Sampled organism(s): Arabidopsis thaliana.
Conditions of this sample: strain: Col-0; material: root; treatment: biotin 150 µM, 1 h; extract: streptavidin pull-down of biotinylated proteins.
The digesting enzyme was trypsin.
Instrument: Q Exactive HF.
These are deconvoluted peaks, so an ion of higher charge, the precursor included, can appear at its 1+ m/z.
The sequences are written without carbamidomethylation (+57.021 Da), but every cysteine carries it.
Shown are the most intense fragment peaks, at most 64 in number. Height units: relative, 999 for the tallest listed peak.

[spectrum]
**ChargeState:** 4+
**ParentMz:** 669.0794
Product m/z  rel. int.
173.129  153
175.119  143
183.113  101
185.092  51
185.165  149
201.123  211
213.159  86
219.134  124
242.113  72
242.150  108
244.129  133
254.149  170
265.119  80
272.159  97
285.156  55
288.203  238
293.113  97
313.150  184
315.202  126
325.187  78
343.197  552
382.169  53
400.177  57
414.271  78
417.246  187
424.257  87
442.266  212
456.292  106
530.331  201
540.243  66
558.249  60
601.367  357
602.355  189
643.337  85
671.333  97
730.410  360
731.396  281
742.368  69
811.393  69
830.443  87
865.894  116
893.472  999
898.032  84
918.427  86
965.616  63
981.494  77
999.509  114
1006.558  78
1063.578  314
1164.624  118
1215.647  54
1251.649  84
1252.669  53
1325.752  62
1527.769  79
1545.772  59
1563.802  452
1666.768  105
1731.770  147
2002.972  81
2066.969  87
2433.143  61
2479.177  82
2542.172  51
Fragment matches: 175.119 -> y1+ +R, 288.203 -> y2+ +I, 731.396 -> y5+ +EWQ, 830.443 -> y6+ +V, 2066.969 -> y17+, 811.393 -> y20+++ +VEH, 242.150 -> b2+ +LQ, 865.894 -> b15++, 2542.172 -> y21-H2O+, 1666.768 -> b15-CH4SO+
Putative peptide: LQVEHPVTEM(+15.99)IVGQDLVEWQIR + a calcium ion in place of two protons (+37.947 Da) (site open), very low
Neutral mass: 2672.288 Da